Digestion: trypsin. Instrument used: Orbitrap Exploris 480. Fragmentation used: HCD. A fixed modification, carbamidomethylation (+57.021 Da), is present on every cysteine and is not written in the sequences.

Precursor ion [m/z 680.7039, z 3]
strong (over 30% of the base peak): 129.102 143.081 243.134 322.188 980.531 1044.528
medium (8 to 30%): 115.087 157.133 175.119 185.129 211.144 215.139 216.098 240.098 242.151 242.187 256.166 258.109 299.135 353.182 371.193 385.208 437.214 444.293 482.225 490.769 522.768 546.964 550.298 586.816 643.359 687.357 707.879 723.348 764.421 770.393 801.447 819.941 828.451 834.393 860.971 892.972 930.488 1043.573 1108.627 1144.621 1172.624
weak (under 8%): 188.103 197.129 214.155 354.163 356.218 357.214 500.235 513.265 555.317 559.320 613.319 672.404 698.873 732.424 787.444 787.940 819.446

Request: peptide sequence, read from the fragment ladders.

Precursor record: m/z 680.7039 | charge 3+ | neutral mass 2039.090 Da.

Beginning at water plus a proton (19.018), read the y ions from the C-terminus:
y1 175.119: +156.101 = R
y2 322.188: +147.069 = F
y3 437.214: +115.026 = D
y4 550.298: +113.084 = L/I
y5 687.357: +137.059 = H
y6 834.393: +147.036 = M(+15.99)
y8 1044.528: +210.135 = a gap consistent with L/I + P
y9 1172.624: +128.096 = K
Between the last y ion and the whole peptide (MH+): 867.47 = a stretch of undetermined residues

b ladder (N-terminus first), start = proton (1.007):
b2 143.081: +142.074 = a mass that would fit A + A
b3 256.166: +113.085 = L/I
b4 385.208: +129.042 = E
b5 513.265: +128.057 = Q

Across the two ladders, b 513.265 to the complement of y 1172.624: 355.22 = a stretch of undetermined residues

So far the sequence reads <gap 142.074>LEQ<gap 355.22>K<gap 210.135>M(ox)HLDFR, with masses in place of the unread parts. L stands for leucine or isoleucine, which have the same mass.

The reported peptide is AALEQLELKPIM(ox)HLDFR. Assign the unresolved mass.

AA accounts for the 142.074 gap (calc. 142.074).
LEL accounts for the 355.22 gap (calc. 355.211).
PI accounts for the 210.135 gap (calc. 210.137).
Whole peptide: calculated 2039.087 Da, measured 2039.090.

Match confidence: high
Annotated peaks:
  322.19 y2+
  1044.53 y8+
  980.53 y8-CH4SO+
  243.13 internal LE
  143.08 b2+
  256.17 b3+
  371.19 internal LEQ
  522.77 y8++
  115.09 a2+
  215.14 internal LE-CO
  687.36 y5+
  258.11 internal EQ
  586.82 y9++
  242.19 internal LK
  764.42 y12++
  353.18 internal LEQ-H2O
  819.94 y13-NH3++
  211.14 internal PI
  385.21 b4+
  157.13 internal AL-CO
  892.97 y14++
  437.21 y3+
  240.10 internal EQ-H2O
  707.88 y11++
  490.77 y8-CH4SO++
  1108.63 y9-CH4SO+
  175.12 y1+
  828.45 y13++
  860.97 y14-CH4SO++
  834.39 y6+
  1172.62 y9+
  185.13 internal AL
  643.36 y10++
  242.15 internal QL
  770.39 y6-CH4SO+
  550.30 y4+
  723.35 internal PIM(ox)HLD
  698.87 y11-H2O++
  819.45 y13-H2O++
  732.42 y12-CH4SO++
  357.21 a4+
  214.16 internal QL-CO
  513.27 b5+
  500.24 internal EQLE
  356.22 internal LEL